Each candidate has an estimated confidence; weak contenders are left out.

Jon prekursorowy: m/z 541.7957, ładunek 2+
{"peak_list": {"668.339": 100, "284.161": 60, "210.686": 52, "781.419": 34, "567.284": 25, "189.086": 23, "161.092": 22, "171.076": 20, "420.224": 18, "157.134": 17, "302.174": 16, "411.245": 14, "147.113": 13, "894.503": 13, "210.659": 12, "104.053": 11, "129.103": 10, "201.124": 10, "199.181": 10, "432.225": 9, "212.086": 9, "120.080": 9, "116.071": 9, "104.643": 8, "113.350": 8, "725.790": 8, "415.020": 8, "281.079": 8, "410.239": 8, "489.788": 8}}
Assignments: {"120.080": "immonium F", "161.092": "a2", "171.076": "b2-H2O", "189.086": "b2", "201.124": "int SL", "284.161": "b3-H2O", "302.174": "b3", "420.224": "y4", "567.284": "y5", "668.339": "y6", "781.419": "y7", "894.503": "y8"}
Best match: TSLITFTGSR (high, 99%)
Modified residues: none
Elemental formula: C47H79N13O16
Error: +0.1 ppm
Share of listed intensity explained: 61%
Bonds covered: 5 of 9
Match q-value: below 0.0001
Residues whose order the peaks leave open: T1-S2, T7-R10

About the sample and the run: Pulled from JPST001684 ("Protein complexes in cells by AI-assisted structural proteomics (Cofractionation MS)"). The material is from Bacillus subtilis subsp. subtilis str. 168. Conditions of this sample: strain: 168. Protein digestion was performed with trypsin. Acquisition instrument: Q Exactive.